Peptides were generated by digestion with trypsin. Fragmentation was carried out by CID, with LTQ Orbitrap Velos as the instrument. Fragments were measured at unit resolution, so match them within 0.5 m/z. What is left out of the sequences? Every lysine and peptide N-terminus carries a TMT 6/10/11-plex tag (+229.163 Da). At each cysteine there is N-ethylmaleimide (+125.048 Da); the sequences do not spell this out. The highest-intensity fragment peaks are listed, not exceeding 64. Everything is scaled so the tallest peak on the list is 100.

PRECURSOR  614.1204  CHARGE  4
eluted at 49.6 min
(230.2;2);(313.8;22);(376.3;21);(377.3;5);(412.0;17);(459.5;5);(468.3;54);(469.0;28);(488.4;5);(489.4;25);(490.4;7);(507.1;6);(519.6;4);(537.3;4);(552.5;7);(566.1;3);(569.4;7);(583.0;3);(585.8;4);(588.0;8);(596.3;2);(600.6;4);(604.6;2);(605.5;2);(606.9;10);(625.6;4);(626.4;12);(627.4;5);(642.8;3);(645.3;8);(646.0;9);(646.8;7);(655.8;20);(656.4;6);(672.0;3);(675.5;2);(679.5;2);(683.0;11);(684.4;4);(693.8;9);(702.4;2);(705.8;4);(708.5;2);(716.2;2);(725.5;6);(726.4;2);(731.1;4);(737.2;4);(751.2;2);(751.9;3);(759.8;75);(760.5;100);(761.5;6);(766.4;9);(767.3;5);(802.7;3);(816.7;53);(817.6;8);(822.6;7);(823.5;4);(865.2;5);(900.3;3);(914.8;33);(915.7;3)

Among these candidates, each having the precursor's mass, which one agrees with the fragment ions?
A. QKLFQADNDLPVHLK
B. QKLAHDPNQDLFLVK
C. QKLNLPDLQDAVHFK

Result: A, QKLFQADNDLPVHLK. The number of matched b and y ions is 21 for A, 3 for B and 4 for C.

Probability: 99%
Ions assigned: [(376.3, "y1+"), (489.4, "y2+"), (626.4, "y3+"), (313.8, "y3++"), (725.5, "y4+"), (822.6, "y5+"), (412.0, "y5++"), (468.3, "y6++"), (583.0, "y8++"), (588.0, "b6++"), (645.3, "b7++"), (702.4, "b8++"), (759.8, "b9++"), (816.7, "b10++"), (914.8, "b12++"), (655.8, "b13+++"), (377.3, "y1+ isotope"), (490.4, "y2+ isotope"), (627.4, "y3+ isotope"), (726.4, "y4+ isotope"), (823.5, "y5+ isotope")]